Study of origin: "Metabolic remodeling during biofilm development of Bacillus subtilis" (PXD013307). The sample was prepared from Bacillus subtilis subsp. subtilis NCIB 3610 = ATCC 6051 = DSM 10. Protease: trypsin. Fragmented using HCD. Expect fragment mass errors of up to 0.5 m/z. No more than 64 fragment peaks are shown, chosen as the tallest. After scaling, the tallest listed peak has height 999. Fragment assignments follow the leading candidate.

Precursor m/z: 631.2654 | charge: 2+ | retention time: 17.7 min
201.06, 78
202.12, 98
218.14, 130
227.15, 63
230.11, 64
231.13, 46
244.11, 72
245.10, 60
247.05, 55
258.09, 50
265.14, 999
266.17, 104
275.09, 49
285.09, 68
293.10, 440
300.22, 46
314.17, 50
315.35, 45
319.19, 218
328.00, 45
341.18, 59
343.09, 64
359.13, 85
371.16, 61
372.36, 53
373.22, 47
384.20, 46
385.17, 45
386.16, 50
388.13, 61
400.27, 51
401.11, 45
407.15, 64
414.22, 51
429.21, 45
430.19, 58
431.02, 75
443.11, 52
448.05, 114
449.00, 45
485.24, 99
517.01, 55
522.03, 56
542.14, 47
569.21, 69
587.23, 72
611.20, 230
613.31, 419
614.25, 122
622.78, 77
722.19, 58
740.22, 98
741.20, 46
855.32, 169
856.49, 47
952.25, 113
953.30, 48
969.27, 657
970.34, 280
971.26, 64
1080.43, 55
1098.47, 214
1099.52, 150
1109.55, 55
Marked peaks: 218.14: y2; 319.19: y3; 448.05: y4; 611.20: y5; 740.22: y6; 855.32: y7; 969.27: y8; 485.24: y8²⁺; 1098.47: y9; 293.10: b2; 407.15: b3; 522.03: b4; 201.06: y2-NH3; 430.19: y4-H2O; 722.19: y6-H2O; 952.25: y8-NH3; 1080.43: y9-H2O; 275.09: b2-H2O; 265.14: a2; 449.00: y4 M+1; 741.20: y6 M+1; 856.49: y7 M+1; 953.30: y8-NH3 M+1; 970.34: y8 M+1; 1099.52: y9 M+1
Ranked matches:
#1 YENDEYETAK (99%)
Molecular formula: C54H76N12O23
Share of listed intensity explained: 62%
Cleavages seen: 8 of 9
Order not shown by the fragments: A9-K10